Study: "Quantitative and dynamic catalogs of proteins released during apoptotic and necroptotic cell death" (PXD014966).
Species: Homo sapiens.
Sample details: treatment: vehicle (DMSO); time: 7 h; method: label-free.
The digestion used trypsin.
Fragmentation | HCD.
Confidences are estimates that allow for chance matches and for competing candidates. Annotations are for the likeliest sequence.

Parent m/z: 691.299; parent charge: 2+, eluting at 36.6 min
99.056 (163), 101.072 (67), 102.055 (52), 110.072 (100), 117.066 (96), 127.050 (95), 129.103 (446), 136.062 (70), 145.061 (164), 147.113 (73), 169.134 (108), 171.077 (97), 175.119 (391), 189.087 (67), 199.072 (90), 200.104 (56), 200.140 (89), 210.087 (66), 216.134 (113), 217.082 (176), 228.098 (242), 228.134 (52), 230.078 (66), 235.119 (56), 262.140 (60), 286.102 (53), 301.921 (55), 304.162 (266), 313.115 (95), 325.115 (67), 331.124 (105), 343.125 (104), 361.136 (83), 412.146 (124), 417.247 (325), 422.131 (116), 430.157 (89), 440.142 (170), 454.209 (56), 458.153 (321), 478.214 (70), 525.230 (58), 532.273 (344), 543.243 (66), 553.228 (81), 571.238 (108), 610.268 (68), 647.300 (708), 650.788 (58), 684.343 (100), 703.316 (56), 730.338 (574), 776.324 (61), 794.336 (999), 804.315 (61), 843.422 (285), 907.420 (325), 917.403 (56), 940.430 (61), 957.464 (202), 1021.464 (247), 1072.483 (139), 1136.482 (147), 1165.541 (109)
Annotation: y1 +R = 175.119, y2 +E = 304.162, y3 +I = 417.247, y4 +D = 532.273, y5 +D = 647.300, y6 +M[+15.9949] = 794.336, y7 +L = 907.420, y7(2+) = 454.209, y8 +N = 1021.464, y9 +D = 1136.482, b2 +GS = 145.061, b4 +TD = 361.136, y6-64 = 730.338, y6-18 = 776.324, y7-64 = 843.422, y8-64 = 957.464, y10-18(2+) = 610.268, b2-18 = 127.050, b3-18 = 228.098, b4-18 = 343.125, b5-17 = 458.153, b6-17 = 571.238, a2 = 117.066, int(ST-18) = 171.077, int(ST) = 189.087, int(TD-18) = 199.072, int(NL-28) = 200.140, int(TD) = 217.082, int(NL) = 228.134, int(DN) = 230.078, int(TDN-18) = 313.115, int(TDN) = 331.124, immonium E = 102.055
Potential peptides:
1. GSTDNLM[+15.9949]DDIER (very strong, 99%)
Modifications: oxidation on M7; Molecular formula: C53H88N16O25S; Monoisotopic mass: 1380.5827 Da; Explained intensity: 71%; Bonds covered: 10 of 11; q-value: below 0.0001; Protein match: T-complex protein 1 subunit theta (CCT8, P50990); Organism: Homo sapiens; Precursor neutral mass: 1380.583 Da